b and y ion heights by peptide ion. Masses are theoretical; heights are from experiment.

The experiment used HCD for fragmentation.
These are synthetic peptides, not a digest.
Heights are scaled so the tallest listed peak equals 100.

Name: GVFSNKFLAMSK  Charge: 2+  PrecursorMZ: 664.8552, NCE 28
```
586.810 Th, 100.0 (y10^2+)
234.145 Th, 39.8 (y2)
1025.545 Th, 28.0 (y9)
696.375 Th, 25.0 (y6)
513.276 Th, 20.1 (y9^2+)
436.222 Th, 19.3 (y4)
1172.613 Th, 18.9 (y10)
365.185 Th, 18.1 (y3)
147.113 Th, 15.6 (y1)
938.513 Th, 14.4 (y8)
964.525 Th, 14.1 (b9)
824.470 Th, 11.9 (y7)
304.166 Th, 11.4 (b3)
1095.566 Th, 11.1 (b10)
157.097 Th, 10.2 (b2)
549.307 Th, 10.0 (y5)
893.488 Th, 8.0 (b8)
780.404 Th, 6.7 (b7)
636.344 Th, 6.3 (y11^2+)
1182.598 Th, 4.9 (b11)
391.198 Th, 4.2 (b4)
633.336 Th, 3.9 (b6)
469.760 Th, 3.5 (y8^2+)
505.241 Th, 2.5 (b5)
482.766 Th, 1.6 (b9^2+)
591.802 Th, 1.1 (b11^2+)
447.248 Th, 0.5 (b8^2+)
```

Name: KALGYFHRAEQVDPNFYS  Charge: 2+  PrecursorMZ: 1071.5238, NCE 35
```
758.389 Th, 100.0 (b13^2+)
863.937 Th, 28.7 (b15^2+)
651.341 Th, 28.4 (b11^2+)
627.277 Th, 21.2 (y5)
1515.770 Th, 20.3 (b13)
1173.616 Th, 19.0 (b10)
700.875 Th, 15.0 (b12^2+)
269.113 Th, 14.3 (y2)
313.223 Th, 13.2 (b3)
533.308 Th, 13.1 (b5)
587.312 Th, 12.0 (b10^2+)
817.436 Th, 12.0 (b7)
937.471 Th, 11.6 (b16^2+)
973.537 Th, 9.4 (b8)
200.139 Th, 9.1 (b2)
1301.675 Th, 8.4 (b11)
370.245 Th, 6.7 (b4)
680.377 Th, 6.3 (b6)
1400.743 Th, 5.5 (b12)
806.915 Th, 4.8 (b14^2+)
416.182 Th, 4.2 (y3)
1044.574 Th, 4.2 (b9)
```

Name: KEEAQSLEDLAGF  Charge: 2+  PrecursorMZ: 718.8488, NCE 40
```
166.086 Th, 100.0 (y1)
223.108 Th, 59.0 (y2)
1030.469 Th, 44.3 (b9)
673.315 Th, 20.7 (b6)
586.283 Th, 14.2 (b5)
786.399 Th, 14.0 (b7)
294.145 Th, 10.8 (y3)
458.225 Th, 10.6 (b4)
387.187 Th, 9.6 (b3)
258.145 Th, 7.2 (b2)
915.442 Th, 6.7 (b8)
337.161 Th, 2.5 (b6^2+)
1143.553 Th, 2.1 (b10)
```

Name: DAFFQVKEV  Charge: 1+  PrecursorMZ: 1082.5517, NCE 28
```
965.473 Th, 100.0 (b8)
334.140 Th, 76.4 (b3)
375.224 Th, 64.6 (y3)
609.267 Th, 62.1 (b5)
708.335 Th, 54.0 (b6)
481.208 Th, 44.8 (b4)
474.292 Th, 34.5 (y4)
```

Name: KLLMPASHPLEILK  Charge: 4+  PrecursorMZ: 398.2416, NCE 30
```
355.270 Th, 100.0 (b3)
712.460 Th, 73.7 (y6)
552.824 Th, 59.6 (y10^2+)
147.113 Th, 49.8 (y1)
504.298 Th, 26.7 (y9^2+)
486.311 Th, 24.0 (b4)
260.197 Th, 17.6 (y2)
425.263 Th, 16.7 (y7^2+)
356.734 Th, 16.5 (y6^2+)
368.885 Th, 12.9 (y10^3+)
468.779 Th, 11.8 (y8^2+)
936.551 Th, 11.5 (y8)
373.281 Th, 10.7 (y3)
242.186 Th, 9.3 (b2)
502.324 Th, 8.8 (y4)
615.408 Th, 8.3 (y5)
849.519 Th, 7.8 (y7)
1007.588 Th, 5.4 (y9)
609.339 Th, 1.9 (b11^2+)
```

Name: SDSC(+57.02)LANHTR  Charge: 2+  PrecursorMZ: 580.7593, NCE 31
```
598.306 Th, 100.0 (y5)
479.730 Th, 84.5 (y8^2+)
711.390 Th, 66.7 (y6)
527.268 Th, 37.8 (y4)
203.066 Th, 33.0 (b2)
958.452 Th, 27.7 (y8)
436.214 Th, 27.0 (y7^2+)
413.226 Th, 24.4 (y3)
871.420 Th, 23.8 (y7)
175.119 Th, 13.5 (y1)
276.167 Th, 11.5 (y2)
450.129 Th, 9.9 (b4)
537.243 Th, 8.5 (y9^2+)
290.098 Th, 6.8 (b3)
```

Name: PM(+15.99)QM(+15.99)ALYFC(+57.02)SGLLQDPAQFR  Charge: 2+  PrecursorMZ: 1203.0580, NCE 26
```
618.336 Th, 100.0 (y5)
733.363 Th, 23.3 (y6)
704.311 Th, 22.3 (b6)
861.421 Th, 19.7 (y7)
867.374 Th, 17.9 (b7)
974.505 Th, 17.3 (y8)
1391.674 Th, 15.6 (y12)
1538.742 Th, 15.3 (y13)
591.227 Th, 11.1 (b5)
1231.643 Th, 10.9 (y11)
175.119 Th, 9.5 (y1)
1014.442 Th, 9.2 (b8)
373.154 Th, 8.9 (b3)
1144.611 Th, 8.6 (y10)
520.189 Th, 8.5 (b4)
322.187 Th, 7.9 (y2)
245.095 Th, 7.9 (b2)
1701.805 Th, 7.8 (y14)
1787.780 Th, 5.8 (b15)
450.246 Th, 5.3 (y3)
1081.014 Th, 4.1 (y18^2+)
1174.473 Th, 4.0 (b9)
1431.611 Th, 3.6 (b12)
1544.695 Th, 2.3 (b13)
1087.589 Th, 2.0 (y9)
1261.505 Th, 2.0 (b10)
```

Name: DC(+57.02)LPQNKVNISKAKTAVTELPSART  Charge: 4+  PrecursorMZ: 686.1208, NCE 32
```
531.289 Th, 100.0 (y5)
276.065 Th, 68.5 (b2)
266.148 Th, 39.9 (y5^2+)
644.373 Th, 12.3 (y6)
434.236 Th, 11.5 (y4)
785.111 Th, 11.3 (y22^3+)
874.463 Th, 9.2 (y8)
773.415 Th, 8.4 (y7)
389.149 Th, 7.8 (b3)
322.690 Th, 3.7 (y6^2+)
780.441 Th, 3.1 (y15^2+)
347.204 Th, 2.6 (y3)
1049.552 Th, 2.5 (b19^2+)
973.531 Th, 2.3 (y9)
1145.616 Th, 2.1 (y11)
894.005 Th, 2.1 (y17^2+)
637.359 Th, 2.1 (y12^2+)
1044.568 Th, 1.7 (y10)
822.806 Th, 1.7 (y23^3+)
934.507 Th, 1.6 (b17^2+)
535.258 Th, 1.6 (b9^2+)
1064.608 Th, 1.4 (y20^2+)
700.037 Th, 1.4 (b19^3+)
943.539 Th, 1.3 (y18^2+)
955.467 Th, 1.2 (b8)
736.925 Th, 1.1 (y14^2+)
1069.510 Th, 1.1 (b9)
672.878 Th, 1.0 (y13^2+)
884.972 Th, 0.8 (b16^2+)
1106.094 Th, 0.8 (b20^2+)
428.703 Th, 0.8 (b7^2+)
596.339 Th, 0.7 (y17^3+)
836.983 Th, 0.6 (y16^2+)
798.930 Th, 0.6 (b14^2+)
120.066 Th, 0.6 (y1)
478.237 Th, 0.6 (b8^2+)
985.030 Th, 0.5 (b18^2+)
591.800 Th, 0.5 (b10^2+)
1128.637 Th, 0.5 (y21^2+)
849.454 Th, 0.5 (b15^2+)
1007.586 Th, 0.4 (y19^2+)
752.760 Th, 0.4 (y21^3+)
629.362 Th, 0.4 (y18^3+)
487.269 Th, 0.4 (y9^2+)
737.732 Th, 0.4 (b20^3+)
710.074 Th, 0.4 (y20^3+)
1182.594 Th, 0.3 (b10)
486.202 Th, 0.3 (b4)
437.735 Th, 0.3 (y8^2+)
657.023 Th, 0.3 (b18^3+)
734.882 Th, 0.2 (b13^2+)
635.316 Th, 0.2 (b11^2+)
558.325 Th, 0.2 (y16^3+)
614.260 Th, 0.2 (b5)
```

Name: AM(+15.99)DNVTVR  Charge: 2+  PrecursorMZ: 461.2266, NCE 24
```
703.373 Th, 100.0 (y6)
375.235 Th, 33.0 (y3)
425.708 Th, 30.8 (y7^2+)
219.080 Th, 20.2 (b2)
588.346 Th, 17.1 (y5)
474.303 Th, 11.6 (y4)
175.119 Th, 10.2 (y1)
334.107 Th, 6.9 (b3)
274.187 Th, 6.5 (y2)
547.218 Th, 6.2 (b5)
448.150 Th, 4.0 (b4)
850.409 Th, 1.9 (y7)
648.266 Th, 0.8 (b6)
747.334 Th, 0.6 (b7)
352.190 Th, 0.2 (y6^2+)
```

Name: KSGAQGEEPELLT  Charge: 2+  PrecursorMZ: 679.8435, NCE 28
```
1126.537 Th, 100.0 (b11)
1013.453 Th, 91.6 (b10)
787.358 Th, 49.2 (b8)
563.772 Th, 44.0 (b11^2+)
233.150 Th, 43.4 (y2)
507.230 Th, 27.1 (b10^2+)
658.315 Th, 14.6 (b7)
620.314 Th, 10.7 (b12^2+)
572.329 Th, 10.2 (y5)
472.251 Th, 8.3 (b5)
442.709 Th, 7.7 (b9^2+)
120.066 Th, 6.7 (y1)
344.193 Th, 4.8 (b4)
1239.622 Th, 3.7 (b12)
529.273 Th, 2.9 (b6)
346.234 Th, 2.6 (y3)
394.183 Th, 2.0 (b8^2+)
884.411 Th, 1.3 (b9)
701.372 Th, 1.0 (y6)
273.156 Th, 0.7 (b3)
```

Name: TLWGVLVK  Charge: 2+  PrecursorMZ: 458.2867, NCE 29
```
701.434 Th, 100.0 (y6)
458.240 Th, 84.3 (b4)
215.139 Th, 25.7 (b2)
515.355 Th, 18.4 (y5)
147.113 Th, 9.2 (y1)
246.181 Th, 3.9 (y2)
359.265 Th, 3.4 (y3)
351.221 Th, 3.4 (y6^2+)
407.763 Th, 2.3 (y7^2+)
401.218 Th, 1.8 (b3)
```

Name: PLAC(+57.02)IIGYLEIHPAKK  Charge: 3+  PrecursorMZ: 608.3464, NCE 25
```
806.948 Th, 100.0 (y14^2+)
211.144 Th, 34.9 (b2)
863.490 Th, 28.8 (y15^2+)
443.298 Th, 24.0 (y4)
634.872 Th, 21.4 (y11^2+)
822.483 Th, 20.6 (y7)
771.429 Th, 20.1 (y13^2+)
580.357 Th, 16.3 (y5)
555.296 Th, 16.1 (b5)
282.181 Th, 16.0 (b3)
888.465 Th, 15.7 (b8)
691.414 Th, 15.0 (y12^2+)
668.380 Th, 12.4 (b6)
578.330 Th, 11.7 (y10^2+)
690.871 Th, 11.3 (b12^2+)
147.113 Th, 10.5 (y1)
693.441 Th, 9.7 (y6)
468.287 Th, 9.0 (y8^2+)
838.963 Th, 8.6 (b15^2+)
1155.652 Th, 8.6 (y10)
725.401 Th, 8.5 (b7)
935.567 Th, 8.4 (y8)
442.212 Th, 8.0 (b4)
347.224 Th, 6.4 (y6^2+)
1130.591 Th, 6.1 (b10)
411.745 Th, 2.4 (y7^2+)
549.819 Th, 2.3 (y9^2+)
290.682 Th, 1.6 (y5^2+)
```